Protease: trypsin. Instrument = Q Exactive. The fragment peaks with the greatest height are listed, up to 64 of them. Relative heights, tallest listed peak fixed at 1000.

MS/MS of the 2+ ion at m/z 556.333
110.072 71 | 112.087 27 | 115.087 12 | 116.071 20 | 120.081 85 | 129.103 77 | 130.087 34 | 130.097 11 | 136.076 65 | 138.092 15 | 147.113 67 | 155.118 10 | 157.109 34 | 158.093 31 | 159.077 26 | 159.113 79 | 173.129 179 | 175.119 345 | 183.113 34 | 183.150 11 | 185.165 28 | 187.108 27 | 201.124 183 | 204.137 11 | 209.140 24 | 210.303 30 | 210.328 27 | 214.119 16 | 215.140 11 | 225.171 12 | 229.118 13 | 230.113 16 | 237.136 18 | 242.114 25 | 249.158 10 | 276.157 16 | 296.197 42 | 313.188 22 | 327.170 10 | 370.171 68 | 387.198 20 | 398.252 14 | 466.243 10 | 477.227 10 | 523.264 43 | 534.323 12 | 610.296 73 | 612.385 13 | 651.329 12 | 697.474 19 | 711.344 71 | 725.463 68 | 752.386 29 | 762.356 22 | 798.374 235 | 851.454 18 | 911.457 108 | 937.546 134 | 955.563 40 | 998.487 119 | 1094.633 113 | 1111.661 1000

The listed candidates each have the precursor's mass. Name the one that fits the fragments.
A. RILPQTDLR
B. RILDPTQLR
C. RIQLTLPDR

The answer is RIQLTLPDR, option C. Matches among the b and y ions: 3 for A, 3 for B and 7 for C.

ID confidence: near certain
Interpreted peaks: 112.087: Imm-R-NH3; 157.109: y1-H2O; 158.093: y1-NH3; 175.119: y1; 370.171: y3-NH3; 387.198: y3; 398.252: b3; 612.385: b5; 697.474: a6; 725.463: b6; 937.546: b8; 955.563: y8; 1111.661: precursor